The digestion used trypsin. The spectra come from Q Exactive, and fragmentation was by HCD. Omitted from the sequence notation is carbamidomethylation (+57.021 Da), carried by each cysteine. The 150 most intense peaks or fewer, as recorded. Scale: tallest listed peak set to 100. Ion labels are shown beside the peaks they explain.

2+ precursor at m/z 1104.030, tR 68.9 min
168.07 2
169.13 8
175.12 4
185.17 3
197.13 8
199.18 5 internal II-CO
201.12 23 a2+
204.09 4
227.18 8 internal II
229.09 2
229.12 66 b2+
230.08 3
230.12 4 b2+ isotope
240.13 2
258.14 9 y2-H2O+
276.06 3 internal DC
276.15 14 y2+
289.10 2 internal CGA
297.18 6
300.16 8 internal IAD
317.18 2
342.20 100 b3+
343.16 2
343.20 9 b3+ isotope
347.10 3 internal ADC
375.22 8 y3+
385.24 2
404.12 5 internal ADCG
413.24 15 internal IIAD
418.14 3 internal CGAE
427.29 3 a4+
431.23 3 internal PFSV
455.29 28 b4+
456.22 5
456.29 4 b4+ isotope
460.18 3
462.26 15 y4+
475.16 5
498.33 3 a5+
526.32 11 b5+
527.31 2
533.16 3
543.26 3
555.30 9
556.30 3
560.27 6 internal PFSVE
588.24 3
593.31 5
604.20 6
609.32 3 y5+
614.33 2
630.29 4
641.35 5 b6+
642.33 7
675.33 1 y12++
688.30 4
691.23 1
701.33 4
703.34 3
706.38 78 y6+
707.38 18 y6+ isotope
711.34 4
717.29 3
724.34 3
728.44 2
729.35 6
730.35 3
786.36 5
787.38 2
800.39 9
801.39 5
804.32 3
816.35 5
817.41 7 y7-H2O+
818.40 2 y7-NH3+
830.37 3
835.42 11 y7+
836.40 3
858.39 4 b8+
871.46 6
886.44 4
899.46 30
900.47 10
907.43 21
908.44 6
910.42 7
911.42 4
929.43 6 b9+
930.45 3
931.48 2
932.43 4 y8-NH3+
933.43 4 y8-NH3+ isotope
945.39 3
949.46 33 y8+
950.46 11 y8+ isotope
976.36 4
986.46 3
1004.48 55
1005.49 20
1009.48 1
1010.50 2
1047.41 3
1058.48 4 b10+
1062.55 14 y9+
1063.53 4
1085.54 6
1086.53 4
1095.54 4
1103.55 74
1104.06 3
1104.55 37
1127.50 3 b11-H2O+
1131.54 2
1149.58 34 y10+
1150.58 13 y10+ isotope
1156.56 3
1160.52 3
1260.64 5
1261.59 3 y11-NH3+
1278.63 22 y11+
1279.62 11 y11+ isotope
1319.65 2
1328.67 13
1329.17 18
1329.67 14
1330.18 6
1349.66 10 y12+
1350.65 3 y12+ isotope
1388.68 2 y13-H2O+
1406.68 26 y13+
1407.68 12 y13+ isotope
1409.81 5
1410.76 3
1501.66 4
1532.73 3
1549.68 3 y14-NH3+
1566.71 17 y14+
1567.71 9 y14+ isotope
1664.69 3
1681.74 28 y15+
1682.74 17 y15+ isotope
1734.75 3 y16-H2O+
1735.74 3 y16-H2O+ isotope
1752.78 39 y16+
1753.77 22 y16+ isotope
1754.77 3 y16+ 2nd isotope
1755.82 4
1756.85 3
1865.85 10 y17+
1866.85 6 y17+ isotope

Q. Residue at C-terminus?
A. That is lysine (K).

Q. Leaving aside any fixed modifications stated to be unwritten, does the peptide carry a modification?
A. No, nothing to report.

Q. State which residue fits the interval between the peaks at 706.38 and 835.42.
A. Gap: 129.04 | Match: glutamate (E) | Residue mass: 129.04

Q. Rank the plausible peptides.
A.
* DIIIADCGAESINEPFSVEK	0.99

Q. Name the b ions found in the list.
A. b2, b3, b4, b5, b6, b8, b9 and b10.

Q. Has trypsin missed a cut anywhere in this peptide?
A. No missed cleavages.

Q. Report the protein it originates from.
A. Peptidyl-prolyl cis-trans isomerase (PSYICH_LOCUS11068, A0A9P0D631), residues 200 to 219.